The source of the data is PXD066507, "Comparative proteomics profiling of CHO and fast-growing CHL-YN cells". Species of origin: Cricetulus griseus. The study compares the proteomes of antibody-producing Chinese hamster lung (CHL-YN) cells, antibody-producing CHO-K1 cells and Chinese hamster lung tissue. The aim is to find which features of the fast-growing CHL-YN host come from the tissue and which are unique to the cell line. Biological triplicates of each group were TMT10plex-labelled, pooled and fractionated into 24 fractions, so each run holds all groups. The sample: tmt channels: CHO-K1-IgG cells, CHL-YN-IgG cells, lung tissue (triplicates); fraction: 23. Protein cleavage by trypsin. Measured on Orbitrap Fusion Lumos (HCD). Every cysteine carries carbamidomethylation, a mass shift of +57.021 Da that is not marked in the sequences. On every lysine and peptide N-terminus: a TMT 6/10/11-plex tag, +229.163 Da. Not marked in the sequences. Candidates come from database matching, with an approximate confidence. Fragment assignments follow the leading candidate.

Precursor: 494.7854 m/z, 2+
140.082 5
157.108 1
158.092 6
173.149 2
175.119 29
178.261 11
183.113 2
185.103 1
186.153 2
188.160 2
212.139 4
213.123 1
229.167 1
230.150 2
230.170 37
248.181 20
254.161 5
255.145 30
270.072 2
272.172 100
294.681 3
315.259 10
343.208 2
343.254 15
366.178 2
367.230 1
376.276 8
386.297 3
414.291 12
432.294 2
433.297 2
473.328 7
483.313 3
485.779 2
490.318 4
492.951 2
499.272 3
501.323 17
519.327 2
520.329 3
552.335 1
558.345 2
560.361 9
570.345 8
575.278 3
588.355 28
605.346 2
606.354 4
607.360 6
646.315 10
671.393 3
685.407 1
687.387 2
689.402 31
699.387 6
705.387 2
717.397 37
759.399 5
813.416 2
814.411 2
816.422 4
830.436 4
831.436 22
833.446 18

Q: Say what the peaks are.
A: 157.108 is y1-H2O; 158.092 is y1-NH3; 175.119 is y1; 230.170 is whole tag; 254.161 is y2-H2O; 255.145 is y2-NH3; 272.172 is y2; 315.259 is a1; 343.254 is b1; 386.297 is a2; 414.291 is b2; 473.328 is a3; 483.313 is b3-H2O; 485.779 is precursor-H2O++; 501.323 is b3; 560.361 is a4; 570.345 is b4-H2O; 575.278 is y5; 588.355 is b4; 646.315 is y6; 689.402 is a5; 699.387 is b5-H2O; 717.397 is b5

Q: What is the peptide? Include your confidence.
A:
1) LASSEPR (confidence 0.99)

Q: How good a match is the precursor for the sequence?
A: Calculated m/z: 494.7849; error: +1.1 ppm.

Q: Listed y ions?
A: y1, y2, y5 and y6.

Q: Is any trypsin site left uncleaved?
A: No, none.